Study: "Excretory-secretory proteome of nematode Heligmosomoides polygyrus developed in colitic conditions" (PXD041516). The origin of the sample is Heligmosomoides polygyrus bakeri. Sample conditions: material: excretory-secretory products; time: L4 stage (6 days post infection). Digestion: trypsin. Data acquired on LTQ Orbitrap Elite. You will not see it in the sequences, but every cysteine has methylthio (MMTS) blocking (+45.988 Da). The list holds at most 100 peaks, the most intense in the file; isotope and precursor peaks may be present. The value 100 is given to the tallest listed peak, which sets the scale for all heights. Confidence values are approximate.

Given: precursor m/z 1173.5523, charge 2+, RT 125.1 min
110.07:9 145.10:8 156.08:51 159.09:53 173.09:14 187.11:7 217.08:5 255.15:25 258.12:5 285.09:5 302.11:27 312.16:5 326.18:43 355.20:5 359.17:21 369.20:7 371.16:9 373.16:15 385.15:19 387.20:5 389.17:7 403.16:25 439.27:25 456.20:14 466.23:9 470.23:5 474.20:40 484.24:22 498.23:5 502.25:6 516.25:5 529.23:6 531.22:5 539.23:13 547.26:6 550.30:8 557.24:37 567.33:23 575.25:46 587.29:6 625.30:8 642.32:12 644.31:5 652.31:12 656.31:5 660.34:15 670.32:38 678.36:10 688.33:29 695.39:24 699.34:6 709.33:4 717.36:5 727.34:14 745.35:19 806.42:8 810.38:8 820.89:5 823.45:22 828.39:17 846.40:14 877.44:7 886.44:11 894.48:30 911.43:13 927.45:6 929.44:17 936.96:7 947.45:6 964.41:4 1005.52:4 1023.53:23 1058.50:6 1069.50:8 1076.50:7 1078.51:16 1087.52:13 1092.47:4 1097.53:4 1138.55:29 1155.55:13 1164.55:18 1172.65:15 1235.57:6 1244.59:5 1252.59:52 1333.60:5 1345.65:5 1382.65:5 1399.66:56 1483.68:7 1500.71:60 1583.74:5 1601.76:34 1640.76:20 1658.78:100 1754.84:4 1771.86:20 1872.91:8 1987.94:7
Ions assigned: 156.08 -> y1; 255.15 -> y2; 326.18 -> y3; 439.27 -> y4; 567.33 -> y5; 695.39 -> y6; 823.45 -> y7; 894.48 -> y8; 1023.53 -> y9; 1138.55 -> y10; 1252.59 -> y11; 1399.66 -> y12; 1500.71 -> y13; 1601.76 -> y14; 1658.78 -> y15; 1771.86 -> y16; 886.44 -> y16(2+); 1872.91 -> y17; 936.96 -> y17(2+); 1987.94 -> y18; 1087.52 -> y19(2+); 173.09 -> b2; 359.17 -> b3; 474.20 -> b4; 575.25 -> b5; 688.33 -> b6; 745.35 -> b7; 846.40 -> b8; 947.45 -> b9; 550.30 -> y5-NH3; 678.36 -> y6-NH3; 806.42 -> y7-NH3; 1005.52 -> y9-H2O; 1235.57 -> y11-NH3; 1483.68 -> y13-NH3; 1583.74 -> y14-H2O; 1640.76 -> y15-H2O; 820.89 -> y15-H2O(2+); 1754.84 -> y16-NH3; 877.44 -> y16-H2O(2+); 1078.51 -> y19-H2O(2+); 557.24 -> b5-H2O; 670.32 -> b6-H2O; 727.34 -> b7-H2O; 828.39 -> b8-H2O; 929.44 -> b9-H2O; 1076.50 -> b10-H2O; 145.10 -> a2; 547.26 -> a5; 660.34 -> a6; 717.36 -> a7; 1164.55 -> precursor-H2O(2+); 217.08 -> DT internal; 258.12 -> AW internal; 302.11 -> WD internal; 385.15 -> WDT-H2O internal; 403.16 -> WDT internal; 516.25 -> WDTL internal; 110.07 -> imm. H; 159.09 -> imm. W
Possible identities:
1. TAWDTLGTTFNDEAQQQLAVH, near certain
Formula: C102H152N28O36; Mass error: -1.0 ppm; Explained intensity: 80%; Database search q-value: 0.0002; Species: Heligmosomoides polygyrus; Cleavage: one end was not made by the enzyme; Order not shown by the fragments: T1-A2